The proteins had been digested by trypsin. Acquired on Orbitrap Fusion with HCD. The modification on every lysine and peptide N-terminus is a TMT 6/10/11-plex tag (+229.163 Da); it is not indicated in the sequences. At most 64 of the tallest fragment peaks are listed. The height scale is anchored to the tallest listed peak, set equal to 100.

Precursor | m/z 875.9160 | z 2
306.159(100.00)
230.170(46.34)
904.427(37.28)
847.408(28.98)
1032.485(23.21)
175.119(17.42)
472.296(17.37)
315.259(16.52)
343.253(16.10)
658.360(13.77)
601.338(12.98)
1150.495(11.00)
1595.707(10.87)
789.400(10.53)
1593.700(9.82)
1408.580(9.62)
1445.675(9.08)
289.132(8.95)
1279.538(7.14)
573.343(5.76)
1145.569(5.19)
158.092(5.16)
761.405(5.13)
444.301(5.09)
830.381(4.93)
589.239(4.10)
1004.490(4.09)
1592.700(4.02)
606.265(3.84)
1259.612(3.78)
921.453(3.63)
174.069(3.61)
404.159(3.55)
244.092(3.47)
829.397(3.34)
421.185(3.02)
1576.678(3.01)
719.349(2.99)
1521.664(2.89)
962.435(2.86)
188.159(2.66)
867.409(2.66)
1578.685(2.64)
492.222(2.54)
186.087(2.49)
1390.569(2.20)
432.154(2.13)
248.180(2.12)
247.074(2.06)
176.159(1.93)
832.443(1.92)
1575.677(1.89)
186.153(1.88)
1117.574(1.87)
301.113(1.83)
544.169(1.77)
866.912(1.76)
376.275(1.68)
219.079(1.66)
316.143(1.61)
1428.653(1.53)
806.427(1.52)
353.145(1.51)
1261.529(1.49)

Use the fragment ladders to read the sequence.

Precursor m/z 875.9160 at 2+ works out to 1749.817 Da neutral mass.

Series: y; read from: C-terminus; start: water plus a proton (19.018):
y1 175.119: +156.101 = R
y2 306.159: +131.040 = M
y3 421.185: +115.026 = D
y4 492.222: +71.037 = A
y5 606.265: +114.043 = N
y6 719.349: +113.084 = L/I
y7 847.408: +128.059 = Q
y8 962.435: +115.027 = D
y10 1150.495: +188.060 = a gap that may be G + M, or S + T (this step gives no order)
y11 1279.538: +129.043 = E
y12 1408.580: +129.042 = E
The gap from the last y ion to the whole peptide (MH+) is 342.24, which corresponds to L/I with the terminal +229.16

The b-ion series, read from the N-terminus, with a start of 1.007 (one proton):
b1 343.253: +342.246 = L/I with the terminal +229.16
b2 472.296: +129.043 = E
b3 601.338: +129.042 = E
b4 658.360: +57.022 = G
b5 789.400: +131.040 = M
b6 904.427: +115.027 = D
b7 1032.485: +128.058 = Q
b8 1145.569: +113.084 = L/I
b9 1259.612: +114.043 = N
b(n) 1445.675: +186.063 = a gap that may be W, or A + D, or E + G (this step gives no order)
Delta (MH+ - H2O - last b): 287.14 = a gap that may be M + R, or T + W (this step gives no order)

The peptide that matches is IEEGMDQINADMR, with a calculated mass of 1749.823 Da. Caveat: nothing in these steps tells L from I.

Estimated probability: 0.99
Ions assigned:
  158.09 y1-NH3+
  175.12 y1+
  186.09 int. NA
  219.08 int. MD-CO
  230.17 whole tag
  244.09 int. DQ
  247.07 int. MD
  289.13 y2-NH3+
  301.11 int. NAD
  306.16 y2+
  315.26 a1+
  343.25 b1+
  404.16 y3-NH3+
  421.19 y3+
  432.15 int. GMDQ
  444.30 a2+
  472.30 b2+
  492.22 y4+
  573.34 a3+
  589.24 y5-NH3+
  601.34 b3+
  606.27 y5+
  658.36 b4+
  719.35 y6+
  761.41 a5+
  789.40 b5+
  829.40 y7-H2O+
  830.38 y7-NH3+
  847.41 y7+
  866.91 p-H2O++
  867.41 p-NH3++
  904.43 b6+
  962.44 y8+
  1004.49 a7+
  1032.49 b7+
  1117.57 a8+
  1145.57 b8+
  1150.50 y10+
  1259.61 b9+
  1261.53 y11-H2O+
  1279.54 y11+
  1390.57 y12-H2O+
  1408.58 y12+
  1428.65 b11-NH3+
  1445.68 b11+